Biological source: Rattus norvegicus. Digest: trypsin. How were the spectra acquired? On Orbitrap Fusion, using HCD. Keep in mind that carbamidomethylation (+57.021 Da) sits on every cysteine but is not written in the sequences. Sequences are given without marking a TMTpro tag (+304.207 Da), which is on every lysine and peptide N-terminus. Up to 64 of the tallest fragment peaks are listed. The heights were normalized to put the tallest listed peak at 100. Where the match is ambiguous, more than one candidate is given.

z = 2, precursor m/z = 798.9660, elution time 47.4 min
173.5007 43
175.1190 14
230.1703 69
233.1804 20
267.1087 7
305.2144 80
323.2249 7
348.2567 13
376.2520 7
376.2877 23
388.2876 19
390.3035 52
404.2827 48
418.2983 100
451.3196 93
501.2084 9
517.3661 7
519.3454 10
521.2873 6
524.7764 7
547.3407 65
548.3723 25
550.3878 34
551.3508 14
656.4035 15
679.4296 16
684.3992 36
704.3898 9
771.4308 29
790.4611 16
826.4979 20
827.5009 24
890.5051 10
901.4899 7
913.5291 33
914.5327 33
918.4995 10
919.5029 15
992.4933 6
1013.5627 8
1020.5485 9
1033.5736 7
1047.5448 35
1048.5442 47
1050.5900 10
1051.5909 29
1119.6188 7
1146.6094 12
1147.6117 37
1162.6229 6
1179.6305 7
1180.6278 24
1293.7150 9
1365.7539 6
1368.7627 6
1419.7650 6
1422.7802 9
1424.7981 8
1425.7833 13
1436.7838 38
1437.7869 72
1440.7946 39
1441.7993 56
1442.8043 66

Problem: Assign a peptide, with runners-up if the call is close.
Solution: IEHSFEVK [0.99]

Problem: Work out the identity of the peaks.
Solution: 305.2144 [whole tag] | 390.3035 [a1] | 418.2983 [b1] | 451.3196 [y1] | 501.2084 [int. EHSF] | 519.3454 [a2] | 547.3407 [b2] | 550.3878 [y2] | 656.4035 [a3] | 679.4296 [y3] | 684.3992 [b3] | 771.4308 [b4] | 826.4979 [y4] | 890.5051 [a5] | 913.5291 [y5] | 914.5327 [y5 isotope] | 918.4995 [b5] | 1047.5448 [b6] | 1050.5900 [y6] | 1146.6094 [b7] | 1179.6305 [y7]

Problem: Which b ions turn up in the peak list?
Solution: b1, b2, b3, b4, b5, b6 and b7.

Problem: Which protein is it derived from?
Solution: Alpha-1-macroglobulin (A1m, Q63041), residues 213 to 220 (shared; other genes: 1).

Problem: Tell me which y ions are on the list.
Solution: y1, y2, y3, y4, y5, y6 and y7.